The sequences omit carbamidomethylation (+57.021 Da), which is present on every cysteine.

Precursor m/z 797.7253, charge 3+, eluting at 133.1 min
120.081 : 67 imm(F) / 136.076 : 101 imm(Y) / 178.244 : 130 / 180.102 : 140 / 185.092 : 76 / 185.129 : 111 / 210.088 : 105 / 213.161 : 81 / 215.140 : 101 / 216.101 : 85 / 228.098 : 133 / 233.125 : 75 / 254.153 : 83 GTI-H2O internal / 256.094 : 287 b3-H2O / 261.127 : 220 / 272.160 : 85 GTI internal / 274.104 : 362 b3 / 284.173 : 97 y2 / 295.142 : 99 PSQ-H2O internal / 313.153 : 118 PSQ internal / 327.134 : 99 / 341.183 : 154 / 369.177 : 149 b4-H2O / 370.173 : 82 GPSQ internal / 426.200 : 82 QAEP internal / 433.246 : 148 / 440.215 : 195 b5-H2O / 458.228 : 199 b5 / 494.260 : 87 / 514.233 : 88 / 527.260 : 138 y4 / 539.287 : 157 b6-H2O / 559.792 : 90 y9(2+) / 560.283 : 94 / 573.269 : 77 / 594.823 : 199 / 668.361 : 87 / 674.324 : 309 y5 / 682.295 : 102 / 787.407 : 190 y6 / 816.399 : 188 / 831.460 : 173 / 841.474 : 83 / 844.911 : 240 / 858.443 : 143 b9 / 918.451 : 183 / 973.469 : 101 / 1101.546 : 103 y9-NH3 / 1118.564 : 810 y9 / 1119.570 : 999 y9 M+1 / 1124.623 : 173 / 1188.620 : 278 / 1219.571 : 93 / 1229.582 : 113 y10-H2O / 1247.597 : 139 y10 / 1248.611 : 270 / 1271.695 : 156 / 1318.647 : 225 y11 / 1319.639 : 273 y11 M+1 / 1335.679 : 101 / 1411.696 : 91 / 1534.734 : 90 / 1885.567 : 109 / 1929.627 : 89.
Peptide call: DGTIAVFGPSQAEPYAIFNEHK, 0.90
Chemical formula: C109H159N27O34
Calculated mass: 2390.1543 Da
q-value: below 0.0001
Residues the ladder does not order: D1-T3, I4-A5, V6-P9, S10-Q11, P14-A16, N19-E20, H21-K22

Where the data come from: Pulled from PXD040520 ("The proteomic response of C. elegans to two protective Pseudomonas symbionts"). Organism: Caenorhabditis elegans. Recorded for this sample: material: whole body; genotype: wild type; treatment: Escherichia coli OP50 (control); time: 12 h post L4 (young adult); medium: peptone-free medium plates. Digestion of the proteins employed trypsin. Mass spectrometer Orbitrap Fusion Lumos, fragmentation HCD.